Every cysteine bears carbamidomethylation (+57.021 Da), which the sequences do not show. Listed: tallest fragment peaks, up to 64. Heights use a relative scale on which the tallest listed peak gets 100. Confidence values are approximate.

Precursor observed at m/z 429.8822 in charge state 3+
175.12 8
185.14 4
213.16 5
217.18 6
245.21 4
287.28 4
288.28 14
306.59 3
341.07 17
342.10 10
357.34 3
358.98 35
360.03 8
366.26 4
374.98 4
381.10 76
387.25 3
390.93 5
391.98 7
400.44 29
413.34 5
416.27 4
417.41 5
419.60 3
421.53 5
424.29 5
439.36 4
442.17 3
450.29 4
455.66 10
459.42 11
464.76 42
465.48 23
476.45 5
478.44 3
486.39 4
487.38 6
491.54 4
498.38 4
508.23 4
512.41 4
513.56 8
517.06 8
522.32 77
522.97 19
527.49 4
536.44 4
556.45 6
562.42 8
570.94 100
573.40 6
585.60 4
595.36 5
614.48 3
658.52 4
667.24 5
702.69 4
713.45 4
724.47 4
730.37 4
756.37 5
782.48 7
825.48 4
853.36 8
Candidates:
1. FPDEPEREIR 0.99
Formula: C56H86N16O19
Monoisotopic mass: 1286.6255 Da
Precursor error: -0.6 ppm
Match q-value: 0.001
Order taken from the database: P5-E6
Identified fragments:
175.12 y1
288.28 y2
417.41 y3
573.40 y4
400.44 y6^2+
464.76 y7^2+
522.32 y8^2+
570.94 y9^2+
381.10 y9^3+
245.21 b2
455.66 y7-H2O^2+
217.18 a2

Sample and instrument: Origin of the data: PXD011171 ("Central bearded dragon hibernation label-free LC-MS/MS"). This sample is of Pogona vitticeps origin. The proteins underwent trypsin digestion. Source instrument: Orbitrap Fusion Lumos. Fragment m/z values are accurate only to about 0.5.